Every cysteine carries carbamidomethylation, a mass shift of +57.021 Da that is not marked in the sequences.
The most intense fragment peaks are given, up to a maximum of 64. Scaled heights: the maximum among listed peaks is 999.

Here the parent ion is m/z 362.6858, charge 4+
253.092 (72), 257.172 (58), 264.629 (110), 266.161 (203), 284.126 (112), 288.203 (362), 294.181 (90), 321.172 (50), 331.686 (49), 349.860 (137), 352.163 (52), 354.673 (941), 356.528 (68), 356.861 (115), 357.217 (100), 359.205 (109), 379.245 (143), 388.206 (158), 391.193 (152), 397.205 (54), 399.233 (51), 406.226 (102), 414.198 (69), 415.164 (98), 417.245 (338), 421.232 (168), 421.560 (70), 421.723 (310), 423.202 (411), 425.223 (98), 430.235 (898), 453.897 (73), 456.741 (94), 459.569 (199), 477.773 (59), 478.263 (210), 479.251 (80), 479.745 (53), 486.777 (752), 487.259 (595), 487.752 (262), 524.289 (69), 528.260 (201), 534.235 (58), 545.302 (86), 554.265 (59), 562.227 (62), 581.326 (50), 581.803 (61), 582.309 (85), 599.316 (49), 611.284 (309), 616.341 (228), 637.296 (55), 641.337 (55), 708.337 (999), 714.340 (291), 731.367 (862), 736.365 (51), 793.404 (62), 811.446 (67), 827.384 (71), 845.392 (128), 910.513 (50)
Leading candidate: ADVDHVAVLHSER (99%)
Formula: C61H98N20O21 | Calculated monoisotopic mass: 1446.7215 Da | Error: -5.1 ppm | Explained intensity: 34% | Bonds covered: 10 of 12 | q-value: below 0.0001 | Measured neutral mass: 1446.714 Da
Ions assigned:
ion	m/z
y4(2+)	264.63
y5(2+)	321.17
y9(3+)	349.86
int(VDH)	352.16
b7(2+)	354.67
y10(3+)	388.21
y3	391.19
y7(2+)	406.23
y11(3+)	421.23
int(DHVA)	423.20
y12(3+)	459.57
y9(2+)	524.29
y4	528.26
y10(2+)	581.80
y10(2+) M+1	582.31
b6	637.30
y5	641.34
b7	708.34
y7	811.45
y8	910.51
Likely also present: IKHPGEMFK [z=3] - y2 294.18, b3 379.25, y3 425.22, y4 554.27, y5 611.28, b7 793.40

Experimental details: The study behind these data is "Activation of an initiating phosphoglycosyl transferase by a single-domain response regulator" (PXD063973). Organism of origin: Myxococcus xanthus DK 1622. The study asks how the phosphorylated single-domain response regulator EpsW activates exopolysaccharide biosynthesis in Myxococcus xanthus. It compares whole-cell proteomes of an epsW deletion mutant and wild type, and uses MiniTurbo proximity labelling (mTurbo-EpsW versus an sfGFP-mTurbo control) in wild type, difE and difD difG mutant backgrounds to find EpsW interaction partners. Cells grown exponentially in 1% CTT broth; whole-cell SLS lysis, trypsin digest and DIA, or biotin labelling, streptavidin pull-down and on-bead digest with DDA; nanoLC C18, Orbitrap Exploris 480, HCD. The sample: strain: DK1622 background; material: cells. Digestion protease: trypsin. Spectra were recorded on Orbitrap Exploris 480 using HCD fragmentation.